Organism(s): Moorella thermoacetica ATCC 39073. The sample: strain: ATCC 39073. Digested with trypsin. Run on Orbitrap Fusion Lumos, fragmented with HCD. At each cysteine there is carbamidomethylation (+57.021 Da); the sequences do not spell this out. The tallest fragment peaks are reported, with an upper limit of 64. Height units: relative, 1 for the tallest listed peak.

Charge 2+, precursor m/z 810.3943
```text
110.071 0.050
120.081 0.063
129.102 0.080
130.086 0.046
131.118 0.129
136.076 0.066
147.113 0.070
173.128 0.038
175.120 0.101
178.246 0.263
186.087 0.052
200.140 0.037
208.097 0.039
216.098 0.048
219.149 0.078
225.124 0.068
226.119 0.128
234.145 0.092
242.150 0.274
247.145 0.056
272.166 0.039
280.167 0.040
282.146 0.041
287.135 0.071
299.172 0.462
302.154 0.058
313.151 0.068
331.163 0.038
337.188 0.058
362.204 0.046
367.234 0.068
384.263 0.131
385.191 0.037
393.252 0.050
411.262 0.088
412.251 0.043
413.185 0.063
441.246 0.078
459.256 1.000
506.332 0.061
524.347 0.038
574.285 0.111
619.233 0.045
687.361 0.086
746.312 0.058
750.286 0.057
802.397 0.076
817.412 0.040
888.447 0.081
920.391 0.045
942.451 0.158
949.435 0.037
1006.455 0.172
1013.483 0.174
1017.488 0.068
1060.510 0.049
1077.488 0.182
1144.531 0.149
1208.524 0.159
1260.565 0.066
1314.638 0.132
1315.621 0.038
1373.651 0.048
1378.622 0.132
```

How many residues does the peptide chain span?
The peptide is 15 residues long.

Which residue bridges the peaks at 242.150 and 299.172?
The distance between the peaks is 57.022, which fits the residue mass of glycine (G), 57.021.

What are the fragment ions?
129.102 -> y1-H2O, 130.086 -> y1-NH3, 147.113 -> y1, 186.087 -> internal QG, 216.098 -> internal QS, 225.124 -> b2-NH3, 226.119 -> internal PQ, 234.145 -> y2, 242.150 -> b2, 282.146 -> b3-NH3, 299.172 -> b3, 302.154 -> internal GLM, 313.151 -> internal PQS, 362.204 -> y3, 384.263 -> a4, 412.251 -> b4, 441.246 -> y4-H2O, 459.256 -> y4, 574.285 -> y5, 687.361 -> y6, 802.397 -> y7, 942.451 -> y9-CH4SO, 949.435 -> y8, 1006.455 -> y9, 1013.483 -> y10-CH4SO, 1077.488 -> y10, 1144.531 -> y11-CH4SO, 1208.524 -> y11, 1314.638 -> y13-CH4SO, 1378.622 -> y13

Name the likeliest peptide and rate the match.
LQGLMAGM(+15.99)DLDPQSK (almost certain, 99%)

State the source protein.
AraC family transcriptional regulator (Moth_1537, Q2RI93), residues 11 to 25; the same sequence is also encoded elsewhere (other genes: 2).